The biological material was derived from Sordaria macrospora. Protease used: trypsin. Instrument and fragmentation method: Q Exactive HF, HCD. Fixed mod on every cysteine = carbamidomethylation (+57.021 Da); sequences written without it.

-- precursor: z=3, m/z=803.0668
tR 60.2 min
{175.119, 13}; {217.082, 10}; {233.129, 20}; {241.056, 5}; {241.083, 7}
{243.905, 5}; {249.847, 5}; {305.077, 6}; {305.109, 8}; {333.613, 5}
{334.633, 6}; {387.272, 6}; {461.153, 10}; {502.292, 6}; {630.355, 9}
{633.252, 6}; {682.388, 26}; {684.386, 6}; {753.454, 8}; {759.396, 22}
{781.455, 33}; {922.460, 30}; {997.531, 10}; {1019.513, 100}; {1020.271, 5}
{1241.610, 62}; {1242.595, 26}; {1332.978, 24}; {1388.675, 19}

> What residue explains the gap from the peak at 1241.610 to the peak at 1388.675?
The separation is 147.065, consistent with phenylalanine (F) at residue mass 147.068.

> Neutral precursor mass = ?
The expression (m/z − 1.00728) × 3 evaluates to 2406.179 Da.

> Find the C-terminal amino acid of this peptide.
R (arginine).

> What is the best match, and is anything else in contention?
RPDLSLVSEEDFPYEQDIVR, probability 99%

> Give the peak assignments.
y1 = 175.119 | y3 = 387.272 | y4 = 502.292 | y5 = 630.355 | y6 = 759.396 | y7 = 922.460 | y8 = 1019.513 | b6 = 682.388 | b7 = 781.455 | b9 = 997.531 | b11 = 1241.610 | b12 = 1388.675 | b4-17^2+ = 233.129 | int(SE) = 217.082 | int(SEED) = 461.153 | int(PYEQD) = 633.252